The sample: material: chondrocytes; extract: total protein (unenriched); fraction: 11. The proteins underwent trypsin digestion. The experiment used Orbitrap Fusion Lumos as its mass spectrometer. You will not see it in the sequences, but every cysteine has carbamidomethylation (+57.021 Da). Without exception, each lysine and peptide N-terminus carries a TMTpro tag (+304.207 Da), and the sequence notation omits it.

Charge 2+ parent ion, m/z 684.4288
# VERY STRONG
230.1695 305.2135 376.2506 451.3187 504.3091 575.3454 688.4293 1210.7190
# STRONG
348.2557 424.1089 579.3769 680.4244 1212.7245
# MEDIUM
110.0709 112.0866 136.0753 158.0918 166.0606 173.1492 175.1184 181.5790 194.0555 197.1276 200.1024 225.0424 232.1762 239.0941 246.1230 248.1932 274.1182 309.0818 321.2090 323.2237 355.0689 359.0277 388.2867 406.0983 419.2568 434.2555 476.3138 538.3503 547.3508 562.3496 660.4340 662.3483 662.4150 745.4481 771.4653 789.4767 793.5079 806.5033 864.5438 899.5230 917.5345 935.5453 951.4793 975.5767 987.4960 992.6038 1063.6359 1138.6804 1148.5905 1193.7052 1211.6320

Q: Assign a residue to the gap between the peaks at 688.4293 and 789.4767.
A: The spacing comes out at 101.0474. That corresponds to threonine (T), residue mass 101.0477.

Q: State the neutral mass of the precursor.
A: It comes to 1366.843 Da, via (m/z − 1.00728) × 2.

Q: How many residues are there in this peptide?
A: A total of 7 residues.

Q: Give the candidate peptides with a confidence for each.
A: {"AQALTQK": "very high"}

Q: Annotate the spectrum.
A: 451.3187: y(1) | 579.3769: y(2) | 680.4244: y(3) | 793.5079: y(4) | 864.5438: y(5) | 992.6038: y(6) | 376.2506: b(1) | 504.3091: b(2) | 575.3454: b(3) | 688.4293: b(4) | 789.4767: b(5) | 917.5345: b(6) | 562.3496: y(2)-NH3 | 662.4150: y(3)-H2O | 975.5767: y(6)-NH3 | 771.4653: b(5)-H2O | 899.5230: b(6)-H2O | 348.2557: a(1) | 476.3138: a(2) | 547.3508: a(3) | 660.4340: a(4) | 200.1024: internal QA | 305.2135: cleaved tag

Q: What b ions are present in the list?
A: b1, b2, b3, b4, b5 and b6.